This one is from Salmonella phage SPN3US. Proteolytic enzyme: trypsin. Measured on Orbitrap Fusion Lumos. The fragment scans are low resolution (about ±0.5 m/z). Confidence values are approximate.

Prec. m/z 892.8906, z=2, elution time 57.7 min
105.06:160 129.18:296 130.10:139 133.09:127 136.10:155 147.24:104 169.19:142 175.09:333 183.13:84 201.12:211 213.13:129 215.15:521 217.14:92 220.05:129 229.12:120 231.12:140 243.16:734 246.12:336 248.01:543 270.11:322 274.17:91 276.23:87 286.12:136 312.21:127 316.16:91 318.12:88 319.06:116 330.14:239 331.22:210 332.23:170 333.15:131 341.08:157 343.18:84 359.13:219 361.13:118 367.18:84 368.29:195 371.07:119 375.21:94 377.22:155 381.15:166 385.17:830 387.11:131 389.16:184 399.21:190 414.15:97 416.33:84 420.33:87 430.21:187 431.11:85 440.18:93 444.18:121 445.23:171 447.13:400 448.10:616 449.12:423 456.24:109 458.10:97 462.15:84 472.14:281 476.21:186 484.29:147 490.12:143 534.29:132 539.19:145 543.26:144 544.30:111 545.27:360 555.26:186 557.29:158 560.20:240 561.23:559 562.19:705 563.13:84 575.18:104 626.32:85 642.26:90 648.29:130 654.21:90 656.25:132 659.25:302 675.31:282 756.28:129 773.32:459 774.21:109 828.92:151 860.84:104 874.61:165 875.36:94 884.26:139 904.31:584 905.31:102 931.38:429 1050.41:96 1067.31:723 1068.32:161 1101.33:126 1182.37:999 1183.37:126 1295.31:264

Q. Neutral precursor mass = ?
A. The neutral mass is 1783.767 Da, from (m/z − 1.00728) × 2.

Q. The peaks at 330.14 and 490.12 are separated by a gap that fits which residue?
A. Observed 159.98, residue mass 160.03, matched to cysteine (C) with carbamidomethylation.

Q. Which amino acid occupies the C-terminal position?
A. R, that is, arginine.

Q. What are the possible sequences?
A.
  IESC(+57.02)IDYMNNC(+57.02)PIR (confidence 0.99)

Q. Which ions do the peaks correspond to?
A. 1182.37: y9 | 385.17: y3 | 243.16: b2 | 1067.31: y8 | 904.31: y7 | 215.15: a2 | 773.32: y6 | 545.27: y4 | 175.09: y1 | 270.11: y2-18 | 659.25: y5 | 472.14: b4-18 | 330.14: b3 | 1068.32: y8+i | 136.10: imm(Y) | 490.12: b4 | 534.29: y8(2+) | 648.29: y10(2+) | 756.28: y6-17 | 1183.37: y9+i | 774.21: y6+i | 575.18: a5 | 905.31: y7+i | 1050.41: y8-17 | 642.26: y5-17 | 462.15: a4 | 367.18: y3-18

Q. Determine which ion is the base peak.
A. The ion y9 gives the peak at m/z 1182.37; it corresponds to the last 9 residues (DYMNNCPIR), charge 1+.

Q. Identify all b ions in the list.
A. b2, b3 and b4.